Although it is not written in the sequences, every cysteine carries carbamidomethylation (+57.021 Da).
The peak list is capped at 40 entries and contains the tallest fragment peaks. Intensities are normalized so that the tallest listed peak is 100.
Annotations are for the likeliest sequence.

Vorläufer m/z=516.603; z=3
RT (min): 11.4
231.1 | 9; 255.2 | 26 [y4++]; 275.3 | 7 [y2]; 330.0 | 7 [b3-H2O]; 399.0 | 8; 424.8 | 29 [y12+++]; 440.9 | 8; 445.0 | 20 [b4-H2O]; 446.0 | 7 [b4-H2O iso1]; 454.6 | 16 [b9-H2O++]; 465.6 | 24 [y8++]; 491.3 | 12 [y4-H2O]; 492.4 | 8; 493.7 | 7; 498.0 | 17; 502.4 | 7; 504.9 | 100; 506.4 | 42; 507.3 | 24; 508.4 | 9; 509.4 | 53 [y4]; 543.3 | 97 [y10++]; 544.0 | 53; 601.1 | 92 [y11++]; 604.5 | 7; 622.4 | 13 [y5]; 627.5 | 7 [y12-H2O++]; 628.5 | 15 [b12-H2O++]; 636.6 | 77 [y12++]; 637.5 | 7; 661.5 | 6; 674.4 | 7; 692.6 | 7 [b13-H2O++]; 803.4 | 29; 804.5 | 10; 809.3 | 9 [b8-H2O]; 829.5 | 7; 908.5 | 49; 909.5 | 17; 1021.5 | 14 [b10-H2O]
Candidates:
  EFADGVHAVIPHQK | 0.99
Modified residues: none
Chemical formula: C70H106N20O20
Calculated monoisotopic mass: 1546.7892 Da
Share of listed intensity explained: 55%
Bonds covered: 7 of 13
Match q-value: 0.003
Source protein: Isocitrate lyase (LEL_04685, A0A162K4J3)
Residues: 415-428
Stretches of unproven order: E1-F2, G5-V6, H7-V9, P11-H12, Q13-K14

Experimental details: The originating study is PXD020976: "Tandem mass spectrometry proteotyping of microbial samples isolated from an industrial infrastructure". The peptides result from digestion with trypsin. Measurements were performed with LTQ Orbitrap as the instrument. Fragment masses are of low resolution, good to about 0.5 m/z.